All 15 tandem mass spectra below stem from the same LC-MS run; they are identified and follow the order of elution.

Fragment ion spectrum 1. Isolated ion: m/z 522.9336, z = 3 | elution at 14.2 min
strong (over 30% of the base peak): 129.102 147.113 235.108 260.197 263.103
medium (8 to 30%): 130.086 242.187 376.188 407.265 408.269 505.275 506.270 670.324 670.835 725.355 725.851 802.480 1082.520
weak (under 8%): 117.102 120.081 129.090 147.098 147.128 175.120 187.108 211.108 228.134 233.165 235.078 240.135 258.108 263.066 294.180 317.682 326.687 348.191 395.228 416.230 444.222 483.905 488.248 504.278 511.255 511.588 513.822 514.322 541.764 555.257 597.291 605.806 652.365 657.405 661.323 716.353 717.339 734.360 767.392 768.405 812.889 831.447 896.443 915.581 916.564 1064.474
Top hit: VQEKWEDEKTFK 99%
Mods: none | Calculated mass: 1565.7726 Da | Share of listed intensity explained: 38% | Backbone bonds with an ion: 10 of 11 | Order not shown by the fragments: E8-K9
Peak annotations: 120.08 Imm-F, 129.10 y1-H2O, 130.09 y1-NH3, 147.11 y1, 211.11 b2-NH3, 228.13 b2, 294.18 y2, 317.68 y5-H2O^2, 326.69 y5^2, 395.23 y3, 444.22 int. EKW, 541.76 y8^2, 597.29 y9-NH3^2, 605.81 y9^2, 652.37 y5, 661.32 y10-H2O^2, 670.32 y10^2, 725.36 y11-H2O^2, 725.85 y11-NH3^2, 734.36 y11^2, 767.39 y6, 896.44 y7, 1082.52 y8

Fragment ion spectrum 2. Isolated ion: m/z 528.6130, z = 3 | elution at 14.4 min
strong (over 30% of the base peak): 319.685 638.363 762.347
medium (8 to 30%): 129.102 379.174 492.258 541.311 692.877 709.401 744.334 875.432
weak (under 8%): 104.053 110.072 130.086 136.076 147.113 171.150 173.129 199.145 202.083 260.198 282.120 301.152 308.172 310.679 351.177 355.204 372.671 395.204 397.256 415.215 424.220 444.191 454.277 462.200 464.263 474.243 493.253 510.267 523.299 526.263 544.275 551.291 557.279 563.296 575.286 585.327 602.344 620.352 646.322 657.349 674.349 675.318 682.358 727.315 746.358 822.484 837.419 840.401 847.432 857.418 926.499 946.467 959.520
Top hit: SNVKDMSLAPSGHLK 99%
Mods: none | Calculated mass: 1582.8137 Da | Share of listed intensity explained: 81% | Backbone bonds with an ion: 12 of 14 | Order not shown by the fragments: S1-N2, K4-D5
Peak annotations: 104.05 Imm-M, 110.07 Imm-H, 129.10 y1-H2O, 130.09 y1-NH3, 147.11 y1, 202.08 b2, 260.20 y2, 282.12 int. SGH, 301.15 b3, 308.17 int. GHL, 310.68 y6-H2O^2, 319.69 y6^2, 355.20 y7^2, 372.67 b7-H2O^2, 379.17 int. PSGH, 395.20 int. SGHL, 397.26 y3, 454.28 y4, 462.20 int. KDMS, 492.26 int. PSGHL, 523.30 y5-H2O, 526.26 b5-H2O, 541.31 y5, 544.28 b5, 620.35 y6-H2O, 638.36 y6, 675.32 b6, 709.40 y7, 744.33 b7-H2O, 762.35 b7, 822.48 y8, 847.43 a8, 857.42 b8-H2O, 875.43 b8, 946.47 b9

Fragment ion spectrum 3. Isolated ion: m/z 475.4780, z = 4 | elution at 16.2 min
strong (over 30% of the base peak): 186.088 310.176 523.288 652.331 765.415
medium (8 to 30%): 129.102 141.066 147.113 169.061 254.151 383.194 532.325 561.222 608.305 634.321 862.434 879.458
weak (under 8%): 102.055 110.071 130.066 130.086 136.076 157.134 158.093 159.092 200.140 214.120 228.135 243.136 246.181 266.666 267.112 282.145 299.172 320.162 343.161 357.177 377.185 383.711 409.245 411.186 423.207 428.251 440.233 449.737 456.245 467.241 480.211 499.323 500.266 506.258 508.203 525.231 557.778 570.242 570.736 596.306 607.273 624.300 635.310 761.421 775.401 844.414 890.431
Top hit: EHDAFVHMGDVEGATRK 90%
Mods: none | Calculated mass: 1897.8741 Da | Share of listed intensity explained: 13% | Backbone bonds with an ion: 4 of 16 | Order not shown by the fragments: E1-H2, D3-D10, V11-E12, G13-R16
Peak annotations: 102.06 a1, 110.07 Imm-H, 129.10 y1-H2O, 130.09 y1-NH3, 147.11 y1, 254.15 y7^3, 266.67 y5^2, 267.11 b2, 532.33 y5, 570.24 b10^2

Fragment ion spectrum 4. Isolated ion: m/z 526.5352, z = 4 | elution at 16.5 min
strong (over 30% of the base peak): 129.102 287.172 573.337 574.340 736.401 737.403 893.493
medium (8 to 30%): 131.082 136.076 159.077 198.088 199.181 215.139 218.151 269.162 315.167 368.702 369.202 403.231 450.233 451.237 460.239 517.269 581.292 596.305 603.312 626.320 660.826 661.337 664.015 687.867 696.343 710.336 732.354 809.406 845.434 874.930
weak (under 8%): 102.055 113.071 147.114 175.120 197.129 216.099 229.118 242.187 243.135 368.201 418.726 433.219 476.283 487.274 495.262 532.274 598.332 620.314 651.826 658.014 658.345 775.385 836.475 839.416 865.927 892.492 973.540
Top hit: ILKAQGTAESMKIEAEGQAK 99%
Mods: none | Calculated mass: 2102.1042 Da | Share of listed intensity explained: 29% | Backbone bonds with an ion: 16 of 19 | Order not shown by the fragments: G6-T7, S10-M11, G17-Q18
Peak annotations: 102.06 Imm-E, 129.10 y1-H2O, 147.11 y1, 199.18 a2, 218.15 y2, 403.23 y4, 487.27 y9^2, 532.27 y5, 596.31 y11^2, 603.31 y6, 626.32 y18^3, 651.83 y12-H2O^2, 660.83 y12^2, 664.02 y19^3, 696.34 y13^2, 732.35 y7, 775.39 y15^2, 839.42 y16^2, 845.43 y8, 865.93 y17-H2O^2, 874.93 y17^2, 973.54 y9
Looks chimeric with: GTGVYPSTIR (2+), giving 159.08 b2, 175.12 y1, 216.10 b3, 315.17 b4, 476.28 y4, 573.34 y5, 736.40 y6, 892.49 y8

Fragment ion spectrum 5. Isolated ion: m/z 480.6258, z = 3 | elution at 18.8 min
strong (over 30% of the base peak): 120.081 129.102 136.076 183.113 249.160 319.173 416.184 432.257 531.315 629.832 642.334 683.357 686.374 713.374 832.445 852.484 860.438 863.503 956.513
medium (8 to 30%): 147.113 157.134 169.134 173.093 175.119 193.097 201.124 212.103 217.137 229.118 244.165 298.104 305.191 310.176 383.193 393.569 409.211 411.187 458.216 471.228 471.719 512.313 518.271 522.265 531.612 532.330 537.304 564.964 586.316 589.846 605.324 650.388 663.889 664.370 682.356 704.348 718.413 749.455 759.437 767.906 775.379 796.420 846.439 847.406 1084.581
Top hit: IERLPILDKNTK 90%
Mods: none | Calculated mass: 1438.8508 Da | Share of listed intensity explained: 13% | Backbone bonds with an ion: 6 of 11 | Order not shown by the fragments: E2-L4, D8-T11
Peak annotations: 129.10 y1-H2O, 147.11 y1, 173.09 y3-NH3^2, 305.19 b5^2, 512.31 b4, 531.32 b9-NH3^2, 605.32 y5, 663.89 y11^2, 718.41 y6

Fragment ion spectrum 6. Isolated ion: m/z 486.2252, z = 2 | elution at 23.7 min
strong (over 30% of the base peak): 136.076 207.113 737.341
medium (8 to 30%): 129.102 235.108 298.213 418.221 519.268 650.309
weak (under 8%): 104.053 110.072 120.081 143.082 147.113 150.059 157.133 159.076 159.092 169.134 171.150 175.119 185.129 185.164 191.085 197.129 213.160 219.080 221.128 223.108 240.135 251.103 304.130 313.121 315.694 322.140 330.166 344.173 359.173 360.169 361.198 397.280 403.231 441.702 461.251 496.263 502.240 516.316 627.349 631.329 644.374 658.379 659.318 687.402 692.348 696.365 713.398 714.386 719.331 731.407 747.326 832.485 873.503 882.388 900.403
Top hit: AYSMTGWR 99%
Mods: none | Calculated mass: 970.4331 Da | Share of listed intensity explained: 76% | Backbone bonds with an ion: 7 of 7 | Order not shown by the fragments: none
Peak annotations: 104.05 Imm-M, 136.08 Imm-Y, 159.08 int. TG, 159.09 Imm-W, 175.12 y1, 191.09 int. SM-CO, 207.11 a2, 219.08 int. SM, 223.11 int. YS-CO, 235.11 b2, 251.10 int. YS, 304.13 b3-H2O, 322.14 b3, 344.17 y2-NH3, 360.17 y6-H2O^2, 361.20 y2, 418.22 y3, 441.70 y7-H2O^2, 502.24 y4-NH3, 519.27 y4, 650.31 y5, 719.33 y6-H2O, 737.34 y6, 882.39 y7-H2O, 900.40 y7

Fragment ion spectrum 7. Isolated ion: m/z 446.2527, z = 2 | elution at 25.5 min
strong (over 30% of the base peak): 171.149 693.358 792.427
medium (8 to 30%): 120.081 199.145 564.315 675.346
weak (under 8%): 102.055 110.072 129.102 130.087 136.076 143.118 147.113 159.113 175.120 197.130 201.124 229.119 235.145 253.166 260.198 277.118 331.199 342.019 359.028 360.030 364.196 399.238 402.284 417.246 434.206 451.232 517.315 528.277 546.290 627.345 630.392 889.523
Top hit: VVEIREF 98%
Mods: none | Calculated mass: 890.4862 Da | Share of listed intensity explained: 83% | Backbone bonds with an ion: 4 of 6 | Order not shown by the fragments: R5-F7
Peak annotations: 102.06 Imm-E, 120.08 Imm-F, 171.15 a2, 199.15 b2, 201.12 int. VE-CO, 229.12 int. VE, 277.12 y2-H2O, 399.24 int. EIR, 434.21 y3-NH3, 451.23 y3, 528.28 int. EIRE, 564.32 y4, 675.35 y5-H2O, 693.36 y5, 792.43 y6

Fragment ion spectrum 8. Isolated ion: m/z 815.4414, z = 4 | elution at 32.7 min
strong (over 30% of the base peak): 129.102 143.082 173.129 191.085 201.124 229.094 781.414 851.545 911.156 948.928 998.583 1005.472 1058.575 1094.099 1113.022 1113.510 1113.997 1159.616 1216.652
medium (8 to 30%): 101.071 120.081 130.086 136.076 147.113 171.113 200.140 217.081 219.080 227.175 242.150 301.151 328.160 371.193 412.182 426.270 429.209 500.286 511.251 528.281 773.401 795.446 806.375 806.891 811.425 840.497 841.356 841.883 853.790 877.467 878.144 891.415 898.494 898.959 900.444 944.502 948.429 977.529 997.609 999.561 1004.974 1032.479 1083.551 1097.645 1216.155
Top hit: SLNNVTAQLMAYDEKGDVVLVSAHSKELVK 90%
Mods: none | Calculated mass: 3257.6966 Da | Share of listed intensity explained: 43% | Backbone bonds with an ion: 12 of 29 | Order not shown by the fragments: S1-L2, Y12-L20, V21-A23, H24-V29
Peak annotations: 101.07 Imm-Q, 129.10 y1-H2O, 130.09 y1-NH3, 136.08 Imm-Y, 147.11 y1, 173.13 a2, 201.12 b2, 301.15 int. TAQ, 328.16 int. NNV, 371.19 int. GDVV, 412.18 b4-NH3, 429.21 b4, 500.29 a5, 511.25 b5-NH3, 528.28 b5, 773.40 y21^3, 840.50 y7, 853.79 y23^3, 877.47 y24^3, 911.16 y25^3, 1058.58 y19^2, 1094.10 y20^2, 1097.65 y10, 1159.62 y21^2, 1216.16 y22^2, 1216.65 y22^2 13C

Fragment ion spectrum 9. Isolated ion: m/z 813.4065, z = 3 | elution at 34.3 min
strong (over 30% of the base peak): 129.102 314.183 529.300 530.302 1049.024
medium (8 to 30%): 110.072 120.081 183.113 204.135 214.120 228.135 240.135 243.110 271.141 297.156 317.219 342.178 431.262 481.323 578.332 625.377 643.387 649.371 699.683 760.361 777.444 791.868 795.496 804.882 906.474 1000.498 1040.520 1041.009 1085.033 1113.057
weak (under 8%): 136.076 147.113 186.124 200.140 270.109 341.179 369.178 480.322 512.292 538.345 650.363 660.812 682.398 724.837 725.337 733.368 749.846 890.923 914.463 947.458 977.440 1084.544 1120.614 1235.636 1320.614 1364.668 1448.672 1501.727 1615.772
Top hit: GGVGAPGDVLNHEDTLEQAFNIGK 99%
Mods: none | Calculated mass: 2437.1874 Da | Share of listed intensity explained: 53% | Backbone bonds with an ion: 17 of 23 | Order not shown by the fragments: G1-V3, G7-D8, V9-L10, T15-L16, E17-Q18
Peak annotations: 110.07 Imm-H, 120.08 Imm-F, 129.10 y1-H2O, 147.11 y1, 186.12 a3, 204.14 y2, 214.12 b3, 228.14 int. VGA, 270.11 int. PGD, 271.14 b4, 314.18 a5, 317.22 y3, 342.18 b5, 369.18 int. PGDV, 431.26 y4, 578.33 y5, 649.37 y6, 906.47 y8, 914.46 y16^2, 1000.50 y18^2, 1040.52 y19-NH3^2, 1049.02 y19^2, 1084.54 y20^2, 1113.06 y21^2, 1120.61 y10, 1235.64 y11, 1364.67 y12, 1501.73 y13, 1615.77 y14

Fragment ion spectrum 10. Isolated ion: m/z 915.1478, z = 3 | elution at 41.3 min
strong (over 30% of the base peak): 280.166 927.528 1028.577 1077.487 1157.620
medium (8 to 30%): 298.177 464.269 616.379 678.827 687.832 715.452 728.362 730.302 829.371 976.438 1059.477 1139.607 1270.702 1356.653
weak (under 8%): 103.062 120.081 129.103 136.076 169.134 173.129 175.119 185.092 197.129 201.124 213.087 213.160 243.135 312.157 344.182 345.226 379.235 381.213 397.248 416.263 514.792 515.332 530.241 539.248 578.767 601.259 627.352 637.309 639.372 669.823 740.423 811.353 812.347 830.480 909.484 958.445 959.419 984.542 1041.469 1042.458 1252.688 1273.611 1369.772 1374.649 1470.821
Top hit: SPNSSQEVFTPVTVLETPDVTVAGIR 90%; PSNSSQEVFTPVTVLETPDVTVAGIR 5%
Mods: none | Calculated mass: 2742.4076 Da | Share of listed intensity explained: 82% | Backbone bonds with an ion: 19 of 25 | Order not shown by the fragments: S1-P2, N3-Q6, P11-V12, G24-I25
Peak annotations (best match): 120.08 Imm-F, 169.13 int. PV-CO, 173.13 int. VT-CO, 175.12 y1, 185.09 b2, 197.13 int. PV, 201.12 int. VT, 213.09 int. PD, 213.16 int. VL, 243.14 int. LE, 280.17 int. TPV-H2O, 298.18 int. TPV, 312.16 int. PDV, 344.18 int. LET, 345.23 y3, 397.25 int. PVTV, 416.26 y4, 464.27 y9^2, 514.79 y10^2, 515.33 y5, 601.26 b6, 616.38 y6, 639.37 int. PVTVLE, 715.45 y7, 730.30 b7, 811.35 b8-H2O, 812.35 b8-NH3, 829.37 b8, 830.48 y8, 927.53 y9, 959.42 b9-NH3, 976.44 b9, 1028.58 y10, 1059.48 b10-H2O, 1077.49 b10, 1139.61 y11-H2O, 1157.62 y11, 1252.69 y12-H2O, 1270.70 y12, 1273.61 b12, 1356.65 b13-H2O, 1369.77 y13, 1374.65 b13, 1470.82 y14

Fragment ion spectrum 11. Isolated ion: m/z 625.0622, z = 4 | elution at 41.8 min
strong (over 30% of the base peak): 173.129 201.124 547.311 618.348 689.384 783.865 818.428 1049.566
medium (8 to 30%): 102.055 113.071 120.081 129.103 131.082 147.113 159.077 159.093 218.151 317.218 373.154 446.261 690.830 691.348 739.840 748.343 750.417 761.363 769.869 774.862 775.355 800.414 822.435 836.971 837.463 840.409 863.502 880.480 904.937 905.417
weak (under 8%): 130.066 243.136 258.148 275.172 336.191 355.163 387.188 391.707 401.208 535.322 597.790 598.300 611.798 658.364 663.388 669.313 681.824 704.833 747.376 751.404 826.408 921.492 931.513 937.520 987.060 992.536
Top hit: GTDNEEVHKLAWDALEAATEVAK 99%
Mods: none | Calculated mass: 2496.2132 Da | Share of listed intensity explained: 56% | Backbone bonds with an ion: 13 of 22 | Order not shown by the fragments: G1-T2, D3-A11
Peak annotations: 102.06 Imm-E, 129.10 y1-H2O, 131.08 a2, 147.11 y1, 159.08 b2, 159.09 Imm-W, 201.12 y2-NH3, 218.15 y2, 243.14 int. LE, 317.22 y3, 336.19 y7-H2O^2, 373.15 int. AWD, 401.21 y8-NH3^2, 446.26 y4, 547.31 y5, 597.79 b11^2, 618.35 y6, 681.82 b12-H2O^2, 689.38 y7, 690.83 b12^2, 739.84 b13-NH3^2, 748.34 b13^2, 774.86 b14-H2O^2, 775.36 b14-NH3^2, 783.87 b14^2, 800.41 y8-H2O, 818.43 y8, 840.41 b15^2, 904.94 b16^2, 931.51 y9

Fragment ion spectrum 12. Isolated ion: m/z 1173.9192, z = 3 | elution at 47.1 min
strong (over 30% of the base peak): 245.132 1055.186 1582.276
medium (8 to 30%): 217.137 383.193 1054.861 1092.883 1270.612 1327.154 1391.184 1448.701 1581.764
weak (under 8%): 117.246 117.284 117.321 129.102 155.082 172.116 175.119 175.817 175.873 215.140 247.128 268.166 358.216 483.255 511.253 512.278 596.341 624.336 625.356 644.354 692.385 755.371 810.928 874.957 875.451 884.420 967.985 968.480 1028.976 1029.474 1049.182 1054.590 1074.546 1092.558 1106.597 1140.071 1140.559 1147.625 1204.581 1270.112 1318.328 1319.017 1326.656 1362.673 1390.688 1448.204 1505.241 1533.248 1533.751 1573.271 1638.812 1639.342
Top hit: MLIPGLDGAIMEMNVGEERELDLTAENAFGKR 90%
Mods: none | Calculated mass: 3518.7208 Da | Share of listed intensity explained: 44% | Backbone bonds with an ion: 15 of 31 | Order not shown by the fragments: M1-L2, G5-L6, G8-A9, N14-V15, G16-E17, E18-D22, L23-E26, N27-K31
Peak annotations: 175.12 y1, 217.14 a2, 245.13 b2, 268.17 int. IPG, 358.22 b3, 383.19 int. PGLD, 511.25 int. PGLDGA, 692.39 y6, 874.96 y15^2, 875.45 y8-NH3, 967.99 y17^2, 968.48 y17^2 13C, 1074.55 y19^2, 1106.60 y10, 1140.07 y20^2, 1204.58 y21^2, 1270.11 y22^2, 1270.61 y22^2 13C, 1326.66 y23^2, 1327.15 y23^2 13C, 1390.69 y25^2, 1391.18 y25^2 13C, 1448.20 y26^2, 1533.25 y28^2, 1533.75 y28^2 13C, 1573.27 y29-NH3^2, 1581.76 y29^2

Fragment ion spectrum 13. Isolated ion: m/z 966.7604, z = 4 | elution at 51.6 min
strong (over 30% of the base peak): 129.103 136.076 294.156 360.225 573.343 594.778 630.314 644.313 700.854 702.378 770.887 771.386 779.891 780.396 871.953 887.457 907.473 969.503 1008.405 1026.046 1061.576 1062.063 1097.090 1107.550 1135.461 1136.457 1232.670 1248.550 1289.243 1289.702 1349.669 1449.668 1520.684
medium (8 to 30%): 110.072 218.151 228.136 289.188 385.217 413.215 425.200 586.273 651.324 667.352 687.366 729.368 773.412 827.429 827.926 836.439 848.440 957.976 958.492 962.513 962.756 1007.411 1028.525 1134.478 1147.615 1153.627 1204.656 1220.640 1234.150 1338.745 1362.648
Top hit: VGHMGSAKEYQVLGTLAAIELAFKELGYNAEGGVAAAK 99%
Mods: none | Calculated mass: 3862.9928 Da | Share of listed intensity explained: 67% | Backbone bonds with an ion: 23 of 37 | Order not shown by the fragments: V1-H3, G5-Q11, A22-K24, G27-Y28, G32-V34, A37-K38
Peak annotations: 110.07 Imm-H, 129.10 a2, 136.08 Imm-Y, 218.15 y2, 228.14 int. QV, 289.19 y3, 294.16 b3, 360.23 y4, 425.20 b4, 573.34 y7, 586.27 b11-NH3^2, 594.78 b11^2, 644.31 b12^2, 700.85 b13^2, 702.38 y8, 729.37 b14^2, 770.89 b15-H2O^2, 771.39 b15-NH3^2, 773.41 y9, 779.89 b15^2, 780.40 b15^2 13C, 827.43 b16-H2O^2, 827.93 b16-NH3^2, 836.44 b16^2, 848.44 y17^2, 871.95 b17^2, 887.46 y10, 907.47 b18^2, 962.51 precursor-NH3^4, 962.76 precursor-NH3^4 13C, 969.50 y19^2, 1026.05 y20^2, 1028.53 b20^2, 1061.58 y21^2, 1097.09 y22^2, 1107.55 y12, 1153.63 y23^2, 1220.64 y13, 1232.67 y25^2, 1338.75 y27^2, 1349.67 y14

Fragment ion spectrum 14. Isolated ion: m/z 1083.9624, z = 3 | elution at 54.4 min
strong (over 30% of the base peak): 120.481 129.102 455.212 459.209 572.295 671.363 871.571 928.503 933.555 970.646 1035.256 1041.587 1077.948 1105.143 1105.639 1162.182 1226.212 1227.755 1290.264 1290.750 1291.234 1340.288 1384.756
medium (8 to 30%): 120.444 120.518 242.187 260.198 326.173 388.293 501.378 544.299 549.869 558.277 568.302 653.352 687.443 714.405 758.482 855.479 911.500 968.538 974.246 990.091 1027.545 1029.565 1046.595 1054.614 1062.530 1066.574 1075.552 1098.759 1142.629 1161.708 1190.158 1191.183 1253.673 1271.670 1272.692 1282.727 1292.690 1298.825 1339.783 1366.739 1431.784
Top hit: LSEELVKELTELPVEELAEKVIAGEIKIK 99%
Mods: none | Calculated mass: 3248.8371 Da | Share of listed intensity explained: 67% | Backbone bonds with an ion: 20 of 28 | Order not shown by the fragments: L1-E4, P13-E15, E16-L17, G24-E25, I28-K29
Peak annotations: 129.10 y1-H2O, 242.19 y2-H2O, 260.20 y2, 326.17 int. PVE, 388.29 y3, 455.21 int. PVEE, 459.21 b4, 501.38 y4, 544.30 a5, 549.87 y10^2, 568.30 int. PVEEL, 572.30 b5, 653.35 b6-H2O, 671.36 b6, 687.44 y6, 758.48 y7, 855.48 b15^2, 871.57 y8, 928.50 b8, 933.56 y17^2, 970.65 y9, 990.09 y18^2, 1041.59 b9, 1054.61 y19^2, 1077.95 precursor-H2O^3, 1105.14 y20^2, 1105.64 y20^2 13C, 1142.63 b10, 1190.16 b21^2, 1226.21 y22^2, 1227.76 y11, 1253.67 b11-H2O, 1271.67 b11, 1290.26 y23^2, 1298.83 y12, 1339.78 y24^2, 1340.29 y24^2 13C, 1366.74 b12-H2O, 1384.76 b12, 1431.78 b26^2

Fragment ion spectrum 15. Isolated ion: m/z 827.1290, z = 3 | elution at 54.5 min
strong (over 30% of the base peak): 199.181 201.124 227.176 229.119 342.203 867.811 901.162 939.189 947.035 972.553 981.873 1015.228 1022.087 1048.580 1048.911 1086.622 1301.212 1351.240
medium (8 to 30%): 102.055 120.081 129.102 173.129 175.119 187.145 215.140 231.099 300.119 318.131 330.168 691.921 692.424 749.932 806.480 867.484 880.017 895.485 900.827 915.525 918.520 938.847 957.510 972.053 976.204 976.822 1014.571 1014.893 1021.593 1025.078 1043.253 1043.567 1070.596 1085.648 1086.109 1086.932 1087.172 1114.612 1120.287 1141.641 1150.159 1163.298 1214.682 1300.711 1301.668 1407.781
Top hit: TSELGVGPVDAALKAIQAAVGENIR 90%
Mods: none | Calculated mass: 2478.3442 Da | Share of listed intensity explained: 9% | Backbone bonds with an ion: 8 of 24 | Order not shown by the fragments: T1-E3, G5-V6, P8-K14, Q17-I24
Peak annotations: 102.06 Imm-E, 175.12 y1, 300.12 b3-H2O, 318.13 b3, 918.52 y18^2, 947.04 y19^2, 957.51 y9, 1025.08 y21^2, 1070.60 y10, 1141.64 y11

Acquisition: Species listed for the study: Nitratidesulfovibrio vulgaris str. Hildenborough and Methanococcus maripaludis S2. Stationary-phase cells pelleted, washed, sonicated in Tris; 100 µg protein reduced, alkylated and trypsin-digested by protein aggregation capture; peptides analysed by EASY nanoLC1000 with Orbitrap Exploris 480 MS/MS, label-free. Protein digestion was performed with trypsin. Spectra from Orbitrap Exploris 480, fragmentation method HCD.